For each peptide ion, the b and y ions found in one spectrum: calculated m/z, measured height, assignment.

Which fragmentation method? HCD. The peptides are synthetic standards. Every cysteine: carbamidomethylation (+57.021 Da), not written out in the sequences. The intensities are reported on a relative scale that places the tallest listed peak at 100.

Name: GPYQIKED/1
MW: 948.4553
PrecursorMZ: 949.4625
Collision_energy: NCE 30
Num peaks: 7
155.081 11 b2
318.145 25 b3
391.182 41 y3
446.203 100 b4
559.287 44 b5
687.382 14 b6
816.425 27 b7

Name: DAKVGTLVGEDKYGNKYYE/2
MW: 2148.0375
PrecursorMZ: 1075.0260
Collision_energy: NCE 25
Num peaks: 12
414.235 29 b4
685.388 14 b7
784.456 29 b8
838.436 57 b16++
917.947 14 y16++
919.968 86 b17++
981.994 29 y17++
1001.499 100 b18++
1017.513 57 y18++
1064.505 29 y8
1085.547 14 b11
1365.596 29 y11

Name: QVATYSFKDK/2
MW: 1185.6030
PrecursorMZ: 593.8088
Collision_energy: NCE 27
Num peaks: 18
147.113 14 y1
228.134 33 b2
262.140 14 y2
299.171 7 b3
390.235 6 y3
394.203 4 y6++
444.727 10 y7++
480.245 18 y8++
520.756 6 b9++
529.779 6 y9++
537.303 8 y4
563.282 3 b5
624.335 37 y5
787.398 34 y6
888.446 36 y7
959.483 100 y8
1040.505 6 b9
1058.552 7 y9

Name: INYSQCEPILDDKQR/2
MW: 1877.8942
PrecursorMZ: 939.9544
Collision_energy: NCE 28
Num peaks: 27
175.119 9 y1
228.134 26 b2
303.178 5 y2
391.198 14 b3
431.272 18 y3
478.230 5 b4
546.299 23 y4
606.288 7 b5
661.326 21 y5
701.343 6 y11++
744.859 32 y12++
766.319 4 b6
774.410 23 y6
826.391 53 y13++
883.412 23 y14++
887.495 4 y7
895.361 13 b7
984.547 100 y8
1105.498 5 b9
1113.590 24 y9
1218.582 3 b10
1273.620 40 y10
1333.609 3 b11
1401.679 13 y11
1488.711 22 y12
1651.774 7 y13
1704.790 3 b14

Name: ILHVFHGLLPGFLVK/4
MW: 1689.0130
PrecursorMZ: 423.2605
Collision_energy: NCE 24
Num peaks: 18
147.113 28 y1
180.136 4 y3++
227.175 13 b2
246.181 40 y2
330.708 35 y6++
359.265 44 y3
364.234 8 b3
402.729 42 b7++
459.271 100 b8++
506.334 32 y4
515.813 93 b9++
563.355 37 y5
592.851 41 b11++
660.408 16 y6
666.385 12 b12++
804.452 9 b7
917.536 31 b8
1030.620 18 b9

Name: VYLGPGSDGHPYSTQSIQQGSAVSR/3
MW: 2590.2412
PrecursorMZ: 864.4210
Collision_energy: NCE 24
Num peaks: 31
262.151 7 y2
263.139 68 b2
361.219 2 y3
376.223 14 b3
416.717 5 y8++
432.257 2 y4
433.245 11 b4
519.289 5 y5
576.310 18 y6
704.369 20 y7
780.360 2 b15++
804.902 7 y15++
823.876 5 b16++
832.427 32 y8
846.399 7 b9
901.943 5 y17++
944.447 5 b18++
945.511 5 y9
959.456 5 y18++
983.458 5 b10
1002.972 5 y19++
1008.477 2 b19++
1031.483 5 y20++
1032.543 9 y10
1080.009 70 y21++
1080.511 68 b11
1108.520 100 y22++
1165.062 64 y23++
1165.556 64 b23++
1246.594 5 y24++
1608.798 7 y15

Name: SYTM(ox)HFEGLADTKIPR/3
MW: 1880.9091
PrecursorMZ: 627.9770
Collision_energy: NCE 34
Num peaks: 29
175.119 77 y1
251.103 37 b2
257.179 11 y4++
272.172 89 y2
307.703 76 y5++
352.150 12 b3
365.216 15 y6++
385.256 94 y3
400.735 21 y7++
457.277 5 y8++
485.788 22 y9++
513.351 60 y4
550.309 10 y10++
614.398 100 y5
623.843 27 y11++
636.245 12 b5
692.373 57 y12++
729.425 82 y6
765.890 11 y13++
783.313 6 b6
800.462 80 y7
816.414 17 y14++
912.356 10 b7
913.547 7 y8
969.377 30 b8
970.568 30 y9
1082.461 11 b9
1099.611 30 y10
1246.679 22 y11

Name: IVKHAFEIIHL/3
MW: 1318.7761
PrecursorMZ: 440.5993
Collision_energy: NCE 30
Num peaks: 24
132.102 22 y1
213.160 22 b2
239.660 3 b4++
269.161 100 y2
275.179 3 b5++
341.255 2 b3
348.713 3 b6++
382.245 22 y3
469.777 16 b8++
478.314 3 b4
490.272 88 y8++
495.329 14 y4
526.319 2 b9++
549.351 8 b5
554.319 42 y9++
594.848 6 b10++
603.853 47 y10++
624.372 25 y5
771.440 22 y6
825.462 16 b7
842.477 27 y7
938.546 20 b8
979.536 17 y8
1051.630 3 b9

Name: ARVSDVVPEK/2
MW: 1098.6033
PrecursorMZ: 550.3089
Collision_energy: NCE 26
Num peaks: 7
147.113 13 y1
373.208 93 y3
529.273 20 b5
571.345 13 y5
628.341 13 b6
727.410 100 b7
953.505 13 b9

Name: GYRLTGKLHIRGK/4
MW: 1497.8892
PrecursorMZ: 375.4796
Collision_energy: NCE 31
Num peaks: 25
147.113 100 y1
189.100 25 b3++
204.134 15 y2
296.166 9 b5++
303.531 17 y8+++
305.693 82 y5++
337.214 14 y9+++
360.235 18 y3
362.235 61 y6++
377.193 98 b3
426.282 22 y7++
426.942 68 y11+++
445.266 11 b8++
454.793 98 y8++
473.319 71 y4
481.297 68 y12+++
490.277 26 b4
505.317 42 y9++
513.796 22 b9++
570.338 12 b10++
591.325 9 b5
610.378 94 y5
648.346 18 b6
723.462 44 y6
776.441 7 b7

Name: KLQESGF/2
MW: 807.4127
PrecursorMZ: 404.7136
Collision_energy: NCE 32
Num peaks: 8
166.086 100 y1
223.108 32 y2
242.186 7 b2
310.140 3 y3
370.245 12 b3
499.287 5 b4
586.320 2 b5
643.341 8 b6

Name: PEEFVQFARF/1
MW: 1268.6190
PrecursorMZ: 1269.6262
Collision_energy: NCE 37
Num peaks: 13
227.103 48 b2
322.187 5 y2
356.145 100 b3
393.224 8 y3
503.214 69 b4
540.293 6 y4
602.282 14 b5
668.352 4 y5
730.341 6 b6
767.420 11 y6
914.488 7 y7
1043.531 8 y8
1104.547 4 b9